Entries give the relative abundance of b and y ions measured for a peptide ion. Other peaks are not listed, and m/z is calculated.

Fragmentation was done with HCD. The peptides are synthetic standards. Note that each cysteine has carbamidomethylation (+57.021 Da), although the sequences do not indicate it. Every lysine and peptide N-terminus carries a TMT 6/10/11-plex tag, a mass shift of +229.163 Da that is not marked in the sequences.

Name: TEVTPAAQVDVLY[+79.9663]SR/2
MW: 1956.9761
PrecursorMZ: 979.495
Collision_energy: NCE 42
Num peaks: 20
175.119 24 y1
262.151 11 y2
331.218 28 b1
460.260 100 b2
505.181 8 y3
559.329 44 b3
618.265 9 y4
660.377 42 b4
717.333 52 y5
757.429 2 b5
828.466 15 b6
832.360 8 y6
899.504 12 b7
931.428 5 y7
1027.562 6 b8
1130.524 5 y9
1241.657 6 b10
1298.614 14 y11
1399.662 2 y12
1498.730 2 y13

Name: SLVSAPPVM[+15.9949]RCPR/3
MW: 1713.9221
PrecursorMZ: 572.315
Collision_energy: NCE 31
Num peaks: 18
175.119 13 y1
272.172 12 y2
294.655 5 y4++
317.202 10 b1
430.286 12 b2
432.202 5 y3
466.234 2 y7++
514.760 11 y8++
529.355 13 b3
593.795 6 y10++
616.387 36 b4
642.371 4 b10++
643.329 7 y11++
687.424 100 b5
699.871 10 y12++
722.386 8 b11++
770.912 6 b12++
931.460 4 y7

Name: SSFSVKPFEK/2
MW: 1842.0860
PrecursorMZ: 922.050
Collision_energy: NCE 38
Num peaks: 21
317.202 16 b1
376.276 53 y1
404.234 16 b2
505.318 11 y2
547.834 12 b6++
551.303 16 b3
553.852 8 y5++
603.387 4 y6++
638.335 31 b4
646.903 6 y7++
652.387 6 y3
720.437 10 y8++
737.403 26 b5
749.440 100 y4
763.953 5 y9++
1094.661 38 b6
1106.697 19 y5
1292.798 6 y7
1338.782 3 b8
1439.866 5 y8
1467.825 10 b9

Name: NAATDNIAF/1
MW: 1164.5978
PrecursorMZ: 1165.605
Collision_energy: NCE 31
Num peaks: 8
344.213 21 b1
415.250 30 b2
486.287 35 b3
587.335 17 b4
702.362 77 b5
816.405 100 b6
929.489 45 b7
1000.526 25 b8

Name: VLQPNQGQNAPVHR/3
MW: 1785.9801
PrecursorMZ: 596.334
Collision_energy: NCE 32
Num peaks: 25
175.119 11 y1
254.653 6 y4++
290.172 2 y5++
312.178 9 y2
329.239 9 b1
347.193 1 y6++
411.246 3 y3
439.733 3 y8++
442.323 25 b2
503.762 2 y9++
508.299 41 y4
570.381 100 b3
579.336 18 y5
609.310 7 y11++
693.379 27 y6
781.477 16 b5
821.438 10 y7
878.459 29 y8
909.536 5 b6
966.557 4 b7
1006.518 7 y9
1094.616 1 b8
1120.561 2 y10
1217.613 1 y11
1279.696 1 b10

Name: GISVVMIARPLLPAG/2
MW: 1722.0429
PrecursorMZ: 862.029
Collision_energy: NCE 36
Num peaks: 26
244.129 92 y3
287.192 85 b1
357.213 15 y4
400.276 69 b2
487.308 85 b3
567.350 8 y6
578.857 62 b9++
586.376 77 b4
618.878 23 y12++
683.926 38 b11++
685.445 100 b5
723.451 15 y7
740.468 62 b12++
794.488 23 y8
816.485 100 b6
824.513 15 b14++
907.572 23 y9
929.569 38 b7
1000.606 23 b8
1038.613 54 y10
1137.681 46 y11
1156.707 8 b9
1236.750 31 y12
1323.782 69 y13
1436.866 15 y14
1479.928 8 b12

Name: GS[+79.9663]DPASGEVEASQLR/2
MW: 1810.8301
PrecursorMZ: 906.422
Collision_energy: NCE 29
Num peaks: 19
175.119 17 y1
287.192 9 b1
288.203 3 y2
416.262 1 y3
454.190 14 b2
503.294 3 y4
569.217 84 b3
574.331 19 y5
703.373 5 y6
737.307 4 b5
802.442 6 y7
988.506 7 y9
1010.403 6 b8
1075.538 9 y10
1109.471 3 b9
1238.514 4 b10
1243.628 100 y12
1358.655 13 y13
1637.726 3 b14

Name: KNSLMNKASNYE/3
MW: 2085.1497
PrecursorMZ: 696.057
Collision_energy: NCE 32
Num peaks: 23
148.060 23 y1
294.218 28 b1++
311.124 45 y2
351.239 23 b2++
394.755 88 b3++
425.167 5 y3
451.297 100 b4++
516.817 65 b5++
573.839 43 b6++
587.428 33 b1
701.471 10 b2
752.468 33 b7++
787.986 38 b8++
788.503 33 b3
831.502 30 b9++
888.524 45 b10++
901.587 15 b4
940.494 18 y6
1032.628 12 b5
1054.537 28 y7
1146.671 12 b6
1185.577 30 y8
1499.736 5 y11

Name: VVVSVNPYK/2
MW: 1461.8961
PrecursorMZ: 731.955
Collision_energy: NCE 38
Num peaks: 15
329.239 100 b1
376.276 49 y1
428.307 76 b2
527.375 39 b3
539.339 7 y2
614.407 38 b4
636.392 74 y3
713.476 16 b5
750.435 29 y4
827.519 23 b6
849.503 6 y5
936.535 16 y6
1035.604 10 y7
1087.635 1 b8
1134.672 9 y8

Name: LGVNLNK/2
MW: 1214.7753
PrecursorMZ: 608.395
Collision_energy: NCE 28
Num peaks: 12
343.254 100 b1
376.276 34 y1
400.276 33 b2
490.319 45 y2
499.344 62 b3
603.403 31 y3
613.387 35 b4
717.446 53 y4
726.471 18 b5
816.514 11 y5
840.514 12 b6
873.536 76 y6

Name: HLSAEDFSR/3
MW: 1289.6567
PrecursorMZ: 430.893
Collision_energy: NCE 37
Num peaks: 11
175.119 71 y1
262.151 14 y2
284.176 15 b3++
319.695 4 b4++
384.216 9 b5++
409.219 100 y3
441.730 22 b6++
524.246 26 y4
653.289 9 y5
724.326 11 y6
811.358 5 y7

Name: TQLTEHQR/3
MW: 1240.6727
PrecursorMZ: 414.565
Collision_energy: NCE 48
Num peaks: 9
175.119 75 y1
220.622 8 y3++
303.178 33 y2
331.218 100 b1
440.236 23 y3
459.276 77 b2
569.279 7 y4
572.361 6 b3
670.327 5 y5